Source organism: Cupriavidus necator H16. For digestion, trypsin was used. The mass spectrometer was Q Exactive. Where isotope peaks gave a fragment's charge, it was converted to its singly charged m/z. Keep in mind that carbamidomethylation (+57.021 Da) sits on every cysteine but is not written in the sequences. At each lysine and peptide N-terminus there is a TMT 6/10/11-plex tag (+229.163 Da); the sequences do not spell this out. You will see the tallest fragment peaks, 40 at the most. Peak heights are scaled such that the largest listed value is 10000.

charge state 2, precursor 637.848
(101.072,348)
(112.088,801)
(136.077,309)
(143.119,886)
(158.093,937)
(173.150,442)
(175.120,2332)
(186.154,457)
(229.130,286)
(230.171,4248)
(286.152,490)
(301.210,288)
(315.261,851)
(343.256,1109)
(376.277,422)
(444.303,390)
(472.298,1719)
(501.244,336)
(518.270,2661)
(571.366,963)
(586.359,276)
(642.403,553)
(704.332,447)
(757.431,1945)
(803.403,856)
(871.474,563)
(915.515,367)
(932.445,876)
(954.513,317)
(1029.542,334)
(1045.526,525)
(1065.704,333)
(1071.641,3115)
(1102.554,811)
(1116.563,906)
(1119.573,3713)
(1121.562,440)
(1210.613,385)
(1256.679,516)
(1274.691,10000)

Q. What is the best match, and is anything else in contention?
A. LEVADNTGAR (near certain)

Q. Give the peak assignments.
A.
  175.120 y1 +R
  518.270 y5
  704.332 y7 +AD
  803.403 y8 +V
  932.445 y9 +E
  343.256 b1 +L
  472.298 b2 +E
  571.366 b3 +V
  642.403 b4 +A
  757.431 b5 +D
  871.474 b6 +N
  1029.542 b8 +TG
  158.093 y1-NH3
  229.130 y2-NH3
  286.152 y3-NH3
  501.244 y5-NH3
  954.513 b7-H2O
  315.261 a1
  444.303 a2
  1274.691 precursor
  112.088 R-NH3 immonium
  230.171 cleaved tag